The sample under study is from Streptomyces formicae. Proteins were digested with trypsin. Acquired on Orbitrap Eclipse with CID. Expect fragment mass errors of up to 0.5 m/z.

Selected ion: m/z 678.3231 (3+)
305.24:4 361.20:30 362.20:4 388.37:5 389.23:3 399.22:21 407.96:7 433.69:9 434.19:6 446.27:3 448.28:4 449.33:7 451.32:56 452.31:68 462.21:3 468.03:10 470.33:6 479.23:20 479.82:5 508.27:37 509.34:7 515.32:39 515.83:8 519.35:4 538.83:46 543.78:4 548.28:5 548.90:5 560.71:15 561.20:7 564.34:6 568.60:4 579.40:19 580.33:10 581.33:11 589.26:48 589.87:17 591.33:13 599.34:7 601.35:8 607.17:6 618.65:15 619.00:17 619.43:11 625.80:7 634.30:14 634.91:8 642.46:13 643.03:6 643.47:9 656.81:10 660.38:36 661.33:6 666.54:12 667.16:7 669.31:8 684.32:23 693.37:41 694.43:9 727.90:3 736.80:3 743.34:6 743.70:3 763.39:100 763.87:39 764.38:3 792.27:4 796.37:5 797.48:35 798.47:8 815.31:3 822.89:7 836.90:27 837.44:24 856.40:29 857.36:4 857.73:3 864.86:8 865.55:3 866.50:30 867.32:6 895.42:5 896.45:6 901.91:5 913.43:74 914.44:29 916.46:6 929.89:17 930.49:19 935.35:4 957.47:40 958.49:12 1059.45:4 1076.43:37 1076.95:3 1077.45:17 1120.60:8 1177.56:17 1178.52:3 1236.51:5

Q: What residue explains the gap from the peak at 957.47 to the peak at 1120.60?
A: Measured gap 163.13 versus residue mass 163.06: a match to tyrosine (Y).

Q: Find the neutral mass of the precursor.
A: 2031.947 Da, from (m/z − 1.00728) × 3.

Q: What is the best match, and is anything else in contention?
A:
1) [+304.2071]-YTDLC[+57.0215]YGYNAFWR (99%)

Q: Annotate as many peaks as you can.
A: 361.20 [y(2)], 362.20 [y(2) isotope], 399.22 [b(4)^2], 479.23 [b(5)^2], 508.27 [y(3)], 509.34 [y(3) isotope], 538.83 [y(8)^2], 560.71 [b(6)^2], 579.40 [y(4)], 589.26 [b(7)^2], 619.00 [y(9)^2], 684.32 [b(3)], 693.37 [y(5)], 694.43 [y(5) isotope], 727.90 [b(9)^2], 763.39 [b(10)^2], 797.48 [b(4)], 798.47 [b(4) isotope], 836.90 [b(11)^2], 856.40 [y(6)], 857.36 [y(6) isotope], 896.45 [y(7)-NH3], 913.43 [y(7)], 914.44 [y(7) isotope], 929.89 [b(12)^2], 957.47 [b(5)], 958.49 [b(5) isotope], 1076.43 [y(8)], 1120.60 [b(6)], 1177.56 [b(7)], 1178.52 [b(7) isotope], 1236.51 [y(9)]

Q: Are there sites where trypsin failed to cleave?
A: No.

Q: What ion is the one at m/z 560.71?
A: The peak at m/z 560.71 is b(6)^2: the first 6 residues (YTDLCY), charge 2+.